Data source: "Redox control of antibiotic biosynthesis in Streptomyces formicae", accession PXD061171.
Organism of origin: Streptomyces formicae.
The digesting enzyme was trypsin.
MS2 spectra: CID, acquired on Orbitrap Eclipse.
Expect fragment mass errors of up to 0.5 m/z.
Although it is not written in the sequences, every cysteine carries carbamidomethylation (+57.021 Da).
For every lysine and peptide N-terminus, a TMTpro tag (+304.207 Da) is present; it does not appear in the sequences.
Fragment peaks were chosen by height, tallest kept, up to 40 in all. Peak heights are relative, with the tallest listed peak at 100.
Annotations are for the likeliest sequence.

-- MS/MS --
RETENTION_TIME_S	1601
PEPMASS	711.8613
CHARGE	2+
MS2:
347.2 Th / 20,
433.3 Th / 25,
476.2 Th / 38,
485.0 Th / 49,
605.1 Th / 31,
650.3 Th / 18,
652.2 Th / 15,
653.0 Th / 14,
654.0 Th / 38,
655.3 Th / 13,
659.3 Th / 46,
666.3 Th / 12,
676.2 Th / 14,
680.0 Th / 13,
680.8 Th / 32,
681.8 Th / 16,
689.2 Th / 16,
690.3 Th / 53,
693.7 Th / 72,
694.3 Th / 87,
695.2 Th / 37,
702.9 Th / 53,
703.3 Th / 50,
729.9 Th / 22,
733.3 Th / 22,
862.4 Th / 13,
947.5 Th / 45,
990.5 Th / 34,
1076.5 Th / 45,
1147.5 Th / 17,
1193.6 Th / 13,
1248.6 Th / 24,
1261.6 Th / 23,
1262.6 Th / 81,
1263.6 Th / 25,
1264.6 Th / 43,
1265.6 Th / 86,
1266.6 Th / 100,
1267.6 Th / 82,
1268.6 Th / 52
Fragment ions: 702.9 = prec-H2O++, 690.3 = b3, 1076.5 = b6, 947.5 = b5, 476.2 = y4, 990.5 = y8, 605.1 = y5, 433.3 = b1, 1248.6 = b8, 733.3 = y6, 347.2 = y3, 1147.5 = b7, 862.4 = y7
Possible identities:
1. QQEQEEATR (confidence 99%)
Monoisotopic mass: 1421.7071 Da | Error: +0.6 ppm | Backbone bonds with an ion: 8 of 8 | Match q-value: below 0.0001 | Taxon: Streptomyces formicae | Neutral mass: 1421.708 Da | Residues whose order the peaks leave open: none